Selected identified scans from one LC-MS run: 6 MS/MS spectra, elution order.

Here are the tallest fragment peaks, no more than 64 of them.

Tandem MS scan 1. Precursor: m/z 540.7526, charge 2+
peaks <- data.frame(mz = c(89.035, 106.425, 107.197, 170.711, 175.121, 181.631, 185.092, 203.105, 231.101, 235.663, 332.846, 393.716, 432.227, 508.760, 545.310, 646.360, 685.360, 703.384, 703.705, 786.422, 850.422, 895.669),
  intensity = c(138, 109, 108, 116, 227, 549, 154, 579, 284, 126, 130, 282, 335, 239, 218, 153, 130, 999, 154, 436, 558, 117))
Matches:
  TEM[Oxidation]GTLQER | 99%
Precursor error: -1.0 ppm
Neutral mass: 1079.491 Da
Peptide ends: one end was not made by the enzyme
Identified fragments: {"y1": 175.121, "a2": 203.105, "b2": 231.101, "y3": 432.227, "prec-CH4SO 2+": 508.760, "y4": 545.310, "y5": 646.360, "y6": 703.384, "y7-CH4SO": 786.422, "y7": 850.422}

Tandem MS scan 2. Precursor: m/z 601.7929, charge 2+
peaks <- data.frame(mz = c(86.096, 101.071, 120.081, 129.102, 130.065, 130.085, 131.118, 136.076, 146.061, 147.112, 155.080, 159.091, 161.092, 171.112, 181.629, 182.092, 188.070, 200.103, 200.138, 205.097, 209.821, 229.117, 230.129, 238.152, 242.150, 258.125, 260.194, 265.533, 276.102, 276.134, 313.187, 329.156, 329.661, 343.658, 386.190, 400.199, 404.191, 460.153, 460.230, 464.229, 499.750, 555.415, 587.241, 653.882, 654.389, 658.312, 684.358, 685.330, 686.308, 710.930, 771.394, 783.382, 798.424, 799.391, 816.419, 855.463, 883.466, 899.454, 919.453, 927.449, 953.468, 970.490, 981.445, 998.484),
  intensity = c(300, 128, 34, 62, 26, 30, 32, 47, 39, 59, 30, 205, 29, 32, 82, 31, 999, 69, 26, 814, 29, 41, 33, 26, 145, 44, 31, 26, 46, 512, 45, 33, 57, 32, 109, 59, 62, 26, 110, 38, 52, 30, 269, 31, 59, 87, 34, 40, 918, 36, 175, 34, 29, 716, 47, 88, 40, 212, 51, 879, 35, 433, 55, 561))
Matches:
  DGREEVIQAW | 99%
Precursor error: -1.2 ppm
Neutral mass: 1201.571 Da
Peptide ends: one end was not made by the enzyme
Identified fragments: {"immonium L/I": 86.096, "immonium Q": 101.071, "immonium W": 159.091, "int. QA": 200.103, "y1": 205.097, "int. EV": 229.117, "int. IQ": 242.150, "y2-H2O": 258.125, "y2": 276.134, "int. IQA": 313.187, "b3": 329.156, "b6 2+": 343.658, "b7 2+": 400.199, "y3": 404.191, "b8 2+": 464.229, "b9 2+": 499.750, "b5": 587.241, "a6": 658.312, "b6": 686.308, "a7": 771.394, "b7": 799.391, "a8": 899.454, "b8": 927.449, "a9": 970.490, "b9": 998.484}

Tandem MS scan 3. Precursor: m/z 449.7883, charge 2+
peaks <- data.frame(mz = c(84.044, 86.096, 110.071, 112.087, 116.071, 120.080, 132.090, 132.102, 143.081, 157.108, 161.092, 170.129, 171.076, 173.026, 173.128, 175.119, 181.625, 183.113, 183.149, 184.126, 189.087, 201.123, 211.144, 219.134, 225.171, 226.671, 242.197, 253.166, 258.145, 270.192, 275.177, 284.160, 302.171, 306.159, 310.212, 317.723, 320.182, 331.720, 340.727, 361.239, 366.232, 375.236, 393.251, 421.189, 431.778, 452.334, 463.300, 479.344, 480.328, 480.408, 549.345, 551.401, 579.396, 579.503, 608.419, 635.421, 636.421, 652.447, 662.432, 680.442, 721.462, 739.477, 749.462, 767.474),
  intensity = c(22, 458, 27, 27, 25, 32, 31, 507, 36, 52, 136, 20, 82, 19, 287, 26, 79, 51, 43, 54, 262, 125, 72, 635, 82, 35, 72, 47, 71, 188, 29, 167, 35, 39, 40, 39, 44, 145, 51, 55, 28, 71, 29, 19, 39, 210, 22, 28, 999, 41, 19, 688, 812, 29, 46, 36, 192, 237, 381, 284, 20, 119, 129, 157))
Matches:
  RIPLVTSL | 99%
Precursor error: -3.0 ppm
Neutral mass: 897.562 Da
Peptide ends: one end was not made by the enzyme
Identified fragments: {"immonium L/I": 86.096, "immonium R-NH3": 112.087, "y1": 132.102, "int. TS-CO": 161.092, "int. TS-H2O": 171.076, "int. IP-CO": 183.149, "int. TS": 189.087, "y2-H2O": 201.123, "int. IP": 211.144, "y2": 219.134, "a2": 242.197, "b2-NH3": 253.166, "b2": 270.192, "y3-H2O": 302.171, "int. PLV": 310.212, "y3": 320.182, "b6-H2O 2+": 331.720, "b6 2+": 340.727, "b7-H2O 2+": 375.236, "a4": 452.334, "b4-NH3": 463.300, "b4": 480.328, "a5": 551.401, "b5": 579.396, "a6": 652.447, "b6-H2O": 662.432, "b6": 680.442, "a7": 739.477, "b7-H2O": 749.462, "b7": 767.474}

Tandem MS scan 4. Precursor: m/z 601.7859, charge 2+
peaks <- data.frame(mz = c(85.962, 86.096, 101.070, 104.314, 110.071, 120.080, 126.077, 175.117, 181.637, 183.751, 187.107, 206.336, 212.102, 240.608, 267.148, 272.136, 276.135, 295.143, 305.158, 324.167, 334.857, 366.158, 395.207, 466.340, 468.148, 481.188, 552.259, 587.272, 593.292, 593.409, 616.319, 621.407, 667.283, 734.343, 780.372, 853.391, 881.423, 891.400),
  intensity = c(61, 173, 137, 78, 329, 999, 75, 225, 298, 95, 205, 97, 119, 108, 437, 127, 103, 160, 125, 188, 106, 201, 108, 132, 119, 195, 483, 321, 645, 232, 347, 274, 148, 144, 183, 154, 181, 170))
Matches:
  FFQLDPMHPA | 99%
Precursor error: -1.5 ppm
Neutral mass: 1201.557 Da
Peptide ends: one end was not made by the enzyme
Identified fragments: {"immonium L/I": 86.096, "immonium Q": 101.070, "immonium H": 110.071, "immonium F": 120.080, "y2": 187.107, "a2": 267.148, "int. FQ": 276.135, "b2": 295.143, "y3": 324.167, "int. PMH": 366.158, "a3": 395.207, "int. DPMH": 481.188, "y5": 552.259, "y6": 667.283, "y7": 780.372, "y8-NH3": 891.400}

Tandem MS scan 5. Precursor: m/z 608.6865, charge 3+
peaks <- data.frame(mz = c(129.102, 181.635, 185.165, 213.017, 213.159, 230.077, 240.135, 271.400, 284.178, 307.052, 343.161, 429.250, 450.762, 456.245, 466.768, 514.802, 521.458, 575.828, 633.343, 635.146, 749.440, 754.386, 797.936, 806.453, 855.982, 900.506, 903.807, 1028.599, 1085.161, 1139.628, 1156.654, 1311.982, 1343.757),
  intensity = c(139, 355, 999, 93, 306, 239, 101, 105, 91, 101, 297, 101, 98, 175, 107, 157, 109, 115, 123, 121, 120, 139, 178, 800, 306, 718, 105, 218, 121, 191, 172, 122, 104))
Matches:
  LVNDLLQKPTVEDLVK | 90%
Precursor error: -1.5 ppm
Neutral mass: 1823.038 Da
Peptide ends: one end was not made by the enzyme
Identified fragments: {"y1-H2O": 129.102, "a2": 185.165, "b2": 213.159, "int. ND": 230.077, "int. NDL": 343.161, "y8 2+": 450.762, "int. NDLL": 456.245, "y9 2+": 514.802, "y13 2+": 749.440, "y14-NH3 2+": 797.936, "y14 2+": 806.453, "y15 2+": 855.982, "y8": 900.506, "y9": 1028.599, "y10-NH3": 1139.628, "y10": 1156.654}

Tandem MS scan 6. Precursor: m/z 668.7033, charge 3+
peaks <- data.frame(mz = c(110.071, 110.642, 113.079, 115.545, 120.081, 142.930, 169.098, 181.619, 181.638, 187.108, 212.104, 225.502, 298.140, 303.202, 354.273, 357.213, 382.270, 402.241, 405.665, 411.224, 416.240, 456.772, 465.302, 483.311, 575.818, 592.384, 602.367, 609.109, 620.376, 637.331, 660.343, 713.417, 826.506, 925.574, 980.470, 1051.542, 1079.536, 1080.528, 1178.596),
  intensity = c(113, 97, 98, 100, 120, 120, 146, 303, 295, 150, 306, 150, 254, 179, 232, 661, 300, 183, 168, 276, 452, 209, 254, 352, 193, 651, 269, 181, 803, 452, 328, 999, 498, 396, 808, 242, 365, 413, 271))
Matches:
  SVHEAILDDVVLPAEIVGK | 90%
Precursor error: -2.9 ppm
Neutral mass: 2003.088 Da
Peptide ends: one end was not made by the enzyme
Identified fragments: {"immonium H": 110.071, "b2-H2O": 169.098, "b2": 187.108, "int. PAE": 298.140, "y3": 303.202, "y7 2+": 357.213, "int. LPAE": 411.224, "b6": 637.331, "y7": 713.417, "y8": 826.506, "y9": 925.574, "b9": 980.470, "a10": 1051.542, "b10": 1079.536, "b11": 1178.596}

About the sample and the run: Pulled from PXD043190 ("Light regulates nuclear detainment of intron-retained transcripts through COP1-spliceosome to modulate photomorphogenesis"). In terms of species, the sample is from Arabidopsis thaliana. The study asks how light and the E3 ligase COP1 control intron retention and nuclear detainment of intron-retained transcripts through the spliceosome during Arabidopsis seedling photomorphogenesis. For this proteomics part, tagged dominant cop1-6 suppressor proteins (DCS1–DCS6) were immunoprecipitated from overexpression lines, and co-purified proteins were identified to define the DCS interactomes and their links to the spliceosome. Conditions of this sample: genotype: DCS2 overexpression (YFP tag); treatment: immunoprecipitation bait DCS2 (YFP tag). Proteolytic enzyme: trypsin. Data were collected with HCD fragmentation on Orbitrap Fusion.